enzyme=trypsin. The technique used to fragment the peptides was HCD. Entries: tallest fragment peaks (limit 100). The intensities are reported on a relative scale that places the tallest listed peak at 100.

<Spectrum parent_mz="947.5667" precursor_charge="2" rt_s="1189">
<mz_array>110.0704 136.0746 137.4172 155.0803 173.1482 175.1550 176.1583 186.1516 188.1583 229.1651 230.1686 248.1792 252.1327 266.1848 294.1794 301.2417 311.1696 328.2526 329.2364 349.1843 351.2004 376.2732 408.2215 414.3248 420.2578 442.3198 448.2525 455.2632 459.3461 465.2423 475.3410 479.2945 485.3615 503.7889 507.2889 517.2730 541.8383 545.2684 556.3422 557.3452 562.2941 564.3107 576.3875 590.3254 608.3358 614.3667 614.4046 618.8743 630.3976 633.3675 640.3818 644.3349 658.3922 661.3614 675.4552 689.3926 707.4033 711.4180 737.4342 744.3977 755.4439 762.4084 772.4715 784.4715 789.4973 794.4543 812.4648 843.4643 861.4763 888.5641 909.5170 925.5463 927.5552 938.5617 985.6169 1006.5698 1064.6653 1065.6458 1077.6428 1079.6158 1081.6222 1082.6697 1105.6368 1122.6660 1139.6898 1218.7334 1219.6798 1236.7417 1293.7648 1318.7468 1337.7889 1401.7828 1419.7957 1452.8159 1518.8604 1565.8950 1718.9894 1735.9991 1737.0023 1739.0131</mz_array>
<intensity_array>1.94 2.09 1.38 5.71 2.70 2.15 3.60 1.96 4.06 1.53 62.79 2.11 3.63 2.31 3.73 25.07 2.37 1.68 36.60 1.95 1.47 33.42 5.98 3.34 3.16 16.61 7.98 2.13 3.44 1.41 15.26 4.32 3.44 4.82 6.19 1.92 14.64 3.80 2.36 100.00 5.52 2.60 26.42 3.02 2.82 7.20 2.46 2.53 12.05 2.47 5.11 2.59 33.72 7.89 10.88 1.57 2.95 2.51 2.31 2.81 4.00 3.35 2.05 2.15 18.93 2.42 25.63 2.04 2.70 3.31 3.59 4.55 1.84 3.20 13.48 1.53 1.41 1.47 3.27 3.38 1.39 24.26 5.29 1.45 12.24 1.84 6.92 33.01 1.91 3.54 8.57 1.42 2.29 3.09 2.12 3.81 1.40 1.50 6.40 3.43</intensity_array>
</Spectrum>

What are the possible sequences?
1. (tmt)-VLDTPGPPVNVTVK(tmt): 99%

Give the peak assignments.
376.2732	y1
475.3410	y2
576.3875	y3
675.4552	y4
789.4973	y5
888.5641	y6
985.6169	y7
1082.6697	y8
541.8383	y8++
1139.6898	y9
1236.7417	y10
618.8743	y10++
1337.7889	y11
1452.8159	y12
1565.8950	y13
329.2364	b1
442.3198	b2
557.3452	b3
658.3922	b4
755.4439	b5
812.4648	b6
909.5170	b7
1006.5698	b8
1105.6368	b9
1219.6798	b10
1318.7468	b11
1419.7957	b12
1518.8604	b13
772.4715	y5-NH3
1064.6653	y8-H2O
1065.6458	y8-NH3
1122.6660	y9-NH3
1218.7334	y10-H2O
640.3818	b4-H2O
737.4342	b5-H2O
794.4543	b6-H2O
1401.7828	b12-H2O
301.2417	a1
414.3248	a2
630.3976	a4
784.4715	a6
1077.6428	a9
938.5617	prec-H2O++
155.0803	int(PG)
252.1327	int(PGP)
294.1794	int(PPV)
311.1696	int(PVN)
349.1843	int(PGPP)
351.2004	int(GPPV)
408.2215	int(PPVN)
448.2525	int(PGPPV)
507.2889	int(PPVNV)
562.2941	int(PGPPVN)
608.3358	int(PPVNVT)
230.1686	tag ion

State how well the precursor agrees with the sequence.
Theoretical m/z = 947.5743, thus error = -8.0 ppm.

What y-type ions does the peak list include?
y1, y2, y3, y4, y5, y6, y7, y8, y9, y10, y11, y12 and y13.

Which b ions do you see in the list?
b1, b2, b3, b4, b5, b6, b7, b8, b9, b10, b11, b12 and b13.

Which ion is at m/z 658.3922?
m/z 658.3922 is identified as b4, representing the first 4 residues (VLDT), charge 1+.